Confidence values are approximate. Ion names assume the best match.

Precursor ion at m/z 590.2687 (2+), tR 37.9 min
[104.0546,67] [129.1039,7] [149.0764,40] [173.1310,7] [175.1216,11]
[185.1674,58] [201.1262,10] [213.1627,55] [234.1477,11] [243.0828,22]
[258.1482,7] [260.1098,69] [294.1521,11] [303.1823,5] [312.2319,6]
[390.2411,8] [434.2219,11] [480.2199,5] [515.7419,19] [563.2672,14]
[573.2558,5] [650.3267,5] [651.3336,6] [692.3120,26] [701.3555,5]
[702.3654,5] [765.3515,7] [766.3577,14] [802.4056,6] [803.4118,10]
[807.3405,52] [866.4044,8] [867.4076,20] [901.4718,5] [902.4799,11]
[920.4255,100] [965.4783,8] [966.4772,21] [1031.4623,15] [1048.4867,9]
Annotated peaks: y_1 = 175.12 | y_2 = 303.18 | y_3 = 434.22 | y_4 = 563.27 | y_5 = 692.31 | y_6 = 807.34 | y_7 = 920.43 | y_8 = 1048.49 | b_2 = 260.11 | y_8-17 = 1031.46 | y_8-18^2 = 515.74 | b_2-17 = 243.08 | imm M = 104.05
First choice: MQLDEEMQR - 0.99
Chemical formula: C46H78N14O18S2 | Monoisotopic mass: 1178.5060 Da | Error: +14.3 ppm | Bonds covered: 8 of 8 | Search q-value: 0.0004 | From protein: ATP-dependent protease ATPase subunit HslU (hslU, A0AAW9K418) | Protein's organism: Carnobacterium maltaromaticum

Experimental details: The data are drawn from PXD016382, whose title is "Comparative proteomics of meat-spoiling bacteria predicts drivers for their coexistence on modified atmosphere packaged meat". Sample conditions: material: bacterial cells; medium: meat simulation medium; time: exponential growth phase. Digestion was done with trypsin. Acquisition details: instrument Q Exactive HF-X, fragmentation HCD.